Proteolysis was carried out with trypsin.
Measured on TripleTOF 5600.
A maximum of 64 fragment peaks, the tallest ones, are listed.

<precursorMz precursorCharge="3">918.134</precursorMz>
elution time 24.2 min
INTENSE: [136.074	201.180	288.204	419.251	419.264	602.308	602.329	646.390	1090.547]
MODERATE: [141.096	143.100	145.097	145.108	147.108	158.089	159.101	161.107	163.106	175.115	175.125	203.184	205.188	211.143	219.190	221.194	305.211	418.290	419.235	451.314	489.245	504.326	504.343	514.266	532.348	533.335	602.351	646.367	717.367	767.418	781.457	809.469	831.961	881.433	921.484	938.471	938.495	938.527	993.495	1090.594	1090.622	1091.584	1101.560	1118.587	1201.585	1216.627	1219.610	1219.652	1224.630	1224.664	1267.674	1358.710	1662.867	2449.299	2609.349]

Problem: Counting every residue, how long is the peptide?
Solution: 17 residues long.

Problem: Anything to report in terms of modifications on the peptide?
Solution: Yes, the peptide is modified: an iTRAQ 8-plex tag on the N-terminus and an iTRAQ 8-plex tag on K7.

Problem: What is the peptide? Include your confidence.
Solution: [iTRAQ8plex]-NINYEYK[iTRAQ8plex]EPLYDANELR
Match confidence: high

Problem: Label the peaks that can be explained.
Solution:
  136.074 imm(Y)
  158.089 y1-NH3
  288.204 y2
  419.251 b1
  504.343 a2
  514.266 y4-NH3
  532.348 b2
  602.329 y5
  646.390 b3
  717.367 y6
  767.418 b7++
  831.961 b8++
  921.484 b5-NH3
  938.495 b5
  993.495 y8
  1090.547 y9
  1101.560 b6
  1201.585 y10-H2O
  1219.610 y10
  1224.630 b15-NH3++
  1662.867 b8

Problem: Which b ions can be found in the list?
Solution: b1, b2, b3, b5, b6, b7 and b8.

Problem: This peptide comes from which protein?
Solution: methylcrotonoyl-CoA carboxylase (Ahy_B10g103347, A0A444X3D6), residues 324 to 340.